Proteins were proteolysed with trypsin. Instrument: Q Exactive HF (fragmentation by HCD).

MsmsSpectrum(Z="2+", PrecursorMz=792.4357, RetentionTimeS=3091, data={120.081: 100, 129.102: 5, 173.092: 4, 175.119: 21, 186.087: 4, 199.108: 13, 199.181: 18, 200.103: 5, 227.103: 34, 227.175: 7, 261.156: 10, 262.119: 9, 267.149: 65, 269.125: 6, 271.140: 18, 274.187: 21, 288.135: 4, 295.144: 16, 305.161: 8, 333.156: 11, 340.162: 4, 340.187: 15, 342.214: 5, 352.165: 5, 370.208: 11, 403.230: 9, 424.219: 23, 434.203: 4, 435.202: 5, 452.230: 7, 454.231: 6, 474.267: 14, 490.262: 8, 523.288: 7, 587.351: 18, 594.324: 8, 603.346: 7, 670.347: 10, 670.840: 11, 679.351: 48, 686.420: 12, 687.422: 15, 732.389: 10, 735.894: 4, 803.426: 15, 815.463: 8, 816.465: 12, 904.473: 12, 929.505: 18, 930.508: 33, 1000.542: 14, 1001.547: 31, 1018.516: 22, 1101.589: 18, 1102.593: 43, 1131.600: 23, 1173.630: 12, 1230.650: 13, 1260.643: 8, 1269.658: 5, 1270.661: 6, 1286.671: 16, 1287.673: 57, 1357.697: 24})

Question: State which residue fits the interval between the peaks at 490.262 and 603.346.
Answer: The gap is 113.084, which matches leucine or isoleucine (L/I), residue mass 113.084.

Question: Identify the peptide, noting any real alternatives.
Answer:
#1 ILPELNTAEISLDR [99%]

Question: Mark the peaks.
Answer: 175.12 y1, 199.18 a2, 227.18 b2, 340.19 int(LPE), 403.23 y3, 454.23 int(PELN), 490.26 y4, 603.35 y5, 670.35 y12-H2O^2, 670.84 y12-NH3^2, 679.35 y12^2, 732.39 y6, 735.89 y13^2, 803.43 y7, 904.47 y8, 1018.52 y9, 1131.60 y10, 1260.64 y11, 1357.70 y12

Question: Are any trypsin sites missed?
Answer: None.

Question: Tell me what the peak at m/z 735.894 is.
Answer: Assignment for m/z 735.894: y13^2, i.e. the last 13 residues (LPELNTAEISLDR), charge 2+.

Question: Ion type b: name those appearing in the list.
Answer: b2.